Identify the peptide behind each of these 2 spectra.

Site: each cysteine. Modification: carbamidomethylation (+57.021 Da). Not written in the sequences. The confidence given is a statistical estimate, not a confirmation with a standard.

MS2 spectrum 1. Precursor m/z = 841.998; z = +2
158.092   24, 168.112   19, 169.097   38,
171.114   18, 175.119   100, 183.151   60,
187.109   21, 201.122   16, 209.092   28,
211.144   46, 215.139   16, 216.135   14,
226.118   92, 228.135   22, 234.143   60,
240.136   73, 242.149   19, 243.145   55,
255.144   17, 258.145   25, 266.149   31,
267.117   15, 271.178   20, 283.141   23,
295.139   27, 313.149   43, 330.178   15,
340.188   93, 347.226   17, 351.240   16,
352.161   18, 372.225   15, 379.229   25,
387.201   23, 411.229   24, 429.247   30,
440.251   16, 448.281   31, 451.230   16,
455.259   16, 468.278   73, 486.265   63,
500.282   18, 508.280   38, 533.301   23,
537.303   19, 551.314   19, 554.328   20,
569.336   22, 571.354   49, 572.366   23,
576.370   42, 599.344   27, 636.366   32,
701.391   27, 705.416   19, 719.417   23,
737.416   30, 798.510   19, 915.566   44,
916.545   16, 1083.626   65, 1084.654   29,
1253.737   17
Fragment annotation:
| m/z | ion |
|---|---|
| 234.143 | y2 +SK |
| 347.226 | y3 +I |
| 448.281 | y4 +T |
| 576.370 | y5 +K |
| 705.416 | y6 +E |
| 915.566 | y8 +PI |
| 1083.626 | y10 +PA |
| 1253.737 | y12 +GL |
| 187.109 | b2 +VS |
| 429.247 | b4 +NK |
| 486.265 | b5 +G |
| 599.344 | b6 +L |
| 216.135 | y2-H2O |
| 169.097 | b2-H2O |
| 283.141 | b3-H2O |
| 411.229 | b4-H2O |
| 571.354 | a6 |
| 266.149 | internal-PAP |
| 330.178 | internal-SNK |
| 340.188 | internal-PIE |
| 387.201 | internal-SNKG |
| 468.278 | internal-PIEK |
| 636.366 | internal-PAPIEK |
Ranking:
#1 VSNKGLPAPIEKTISK picked at isotope +1, 99%
Matched intensity: 42%
Protein match: Immunoglobulin heavy constant gamma 2 (IGHG2, P01859)

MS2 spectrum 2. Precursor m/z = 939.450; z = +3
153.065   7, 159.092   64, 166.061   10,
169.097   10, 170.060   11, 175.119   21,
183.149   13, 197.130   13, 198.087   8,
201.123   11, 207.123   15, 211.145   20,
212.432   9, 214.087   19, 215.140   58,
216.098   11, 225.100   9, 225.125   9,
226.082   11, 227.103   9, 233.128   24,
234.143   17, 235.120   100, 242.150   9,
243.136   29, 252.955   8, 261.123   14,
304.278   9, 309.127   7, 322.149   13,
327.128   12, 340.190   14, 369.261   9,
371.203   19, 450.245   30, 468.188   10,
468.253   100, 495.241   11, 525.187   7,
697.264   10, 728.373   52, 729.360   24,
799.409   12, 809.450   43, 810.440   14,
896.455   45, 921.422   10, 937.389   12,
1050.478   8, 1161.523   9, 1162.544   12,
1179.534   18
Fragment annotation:
| m/z | ion |
|---|---|
| 234.143 | y2 +SK |
| 371.203 | y3 +H |
| 468.253 | y4 +P |
| 728.373 | y6 +PY |
| 799.409 | y7 +A |
| 896.455 | y8 +P |
| 243.136 | b2 +EI |
| 1050.478 | b9 |
| 1179.534 | b10 +E |
| 450.245 | y4-H2O |
| 225.125 | b2-H2O |
| 1161.523 | b10-H2O |
| 215.140 | a2 |
| 169.097 | internal-PA |
| 183.149 | internal-PL-CO |
| 198.087 | internal-NT-H2O |
| 207.123 | internal-PH-CO |
| 211.145 | internal-PL |
| 216.098 | internal-NT |
| 225.100 | internal-HS |
| 227.103 | internal-EP |
| 233.128 | internal-PY-CO |
| 235.120 | internal-PH |
| 242.150 | internal-IQ |
| 261.123 | internal-PY |
| 322.149 | internal-PHS |
| 159.092 | Imm-W |
Ranking:
#1 EIIQNGHEEEPLENTWPAPYPHSK picked at isotope +1, 90%
Matched intensity: 69%
Protein match: 3 beta-hydroxysteroid dehydrogenase/Delta 5-->4-isomerase type 1 (HSD3B1, P14060)

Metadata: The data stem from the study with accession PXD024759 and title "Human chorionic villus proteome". The material is from Homo sapiens. Chorionic villi homogenized in SDS or urea-thiourea buffer; SDS removed by 1DE-gel concentration then in-gel trypsin digestion, or in-solution digestion; nanoLC C18, Q Exactive HF-X, HCD top 20. Digest: trypsin.